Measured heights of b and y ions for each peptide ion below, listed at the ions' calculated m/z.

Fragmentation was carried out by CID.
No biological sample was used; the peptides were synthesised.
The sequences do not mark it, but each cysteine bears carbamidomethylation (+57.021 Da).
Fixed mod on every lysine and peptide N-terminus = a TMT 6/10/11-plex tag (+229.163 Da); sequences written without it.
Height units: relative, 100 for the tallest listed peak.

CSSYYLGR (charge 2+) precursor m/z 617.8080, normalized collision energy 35
(175.119, 3) y1, (232.140, 4) y2, (345.224, 6) y3, (390.201, 26) b1, (477.233, 12) b2
(508.288, 13) y4, (564.265, 19) b3, (671.351, 11) y5, (727.328, 72) b4, (758.383, 21) y6
(845.415, 60) y7, (890.392, 100) b5, (1003.476, 56) b6, (1060.497, 41) b7

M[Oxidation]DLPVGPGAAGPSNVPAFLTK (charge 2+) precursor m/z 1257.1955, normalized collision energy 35
(477.323, 13) y2, (492.233, 20) b2, (590.407, 7) y3, (605.317, 33) b3, (737.476, 40) y4
(801.438, 33) b5, (856.980, 13) y16^2, (858.459, 13) b6, (905.566, 100) y6, (906.514, 27) y17^2
(955.512, 33) b7, (1004.634, 13) y7, (1083.571, 13) b9, (1154.608, 27) b10, (1211.629, 13) b11
(1302.762, 20) y10, (1359.783, 53) y11, (1430.820, 27) y12, (1501.858, 7) y13, (1509.757, 7) b14
(1608.825, 40) b15, (1655.932, 33) y15, (1712.953, 73) y16, (1909.074, 60) y18

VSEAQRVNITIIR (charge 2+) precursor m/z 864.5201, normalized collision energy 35
(288.203, 4) y2, (329.239, 13) b1, (401.287, 2) y3, (414.769, 2) y7^2, (416.271, 10) b2
(502.335, 6) y4, (545.313, 28) b3, (556.849, 1) y9^2, (557.314, 8) b8^2, (592.367, 42) y10^2
(613.856, 5) b9^2, (615.419, 9) y5, (616.350, 9) b4, (656.888, 7) y11^2, (664.380, 38) b10^2
(700.404, 6) y12^2, (720.922, 40) b11^2, (729.462, 16) y6, (744.409, 12) b5, (777.464, 100) b12^2
(828.530, 19) y7, (900.510, 11) b6, (984.631, 5) y8, (999.578, 3) b7, (1112.690, 3) y9
(1113.621, 8) b8, (1183.727, 15) y10, (1226.705, 8) b9, (1312.770, 2) y11, (1327.753, 4) b10
(1399.802, 6) y12, (1440.837, 9) b11, (1553.921, 52) b12

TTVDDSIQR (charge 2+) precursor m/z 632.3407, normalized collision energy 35
(252.150, 2) y4^2, (303.178, 4) y2, (331.218, 8) b1, (416.262, 2) y3, (432.266, 7) b2
(503.294, 98) y4, (531.334, 9) b3, (618.321, 50) y5, (646.361, 56) b4, (733.348, 7) y6
(761.388, 100) b5, (832.416, 6) y7, (848.420, 20) b6, (933.464, 17) y8, (961.504, 15) b7
(1089.562, 16) b8

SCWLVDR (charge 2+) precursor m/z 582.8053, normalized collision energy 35
(175.119, 24) y1, (290.146, 3) y2, (317.202, 7) b1, (389.214, 3) y3, (477.233, 11) b2
(502.298, 5) y4, (663.312, 29) b3, (688.378, 9) y5, (776.396, 44) b4, (848.408, 11) y6
(875.465, 32) b5, (990.492, 100) b6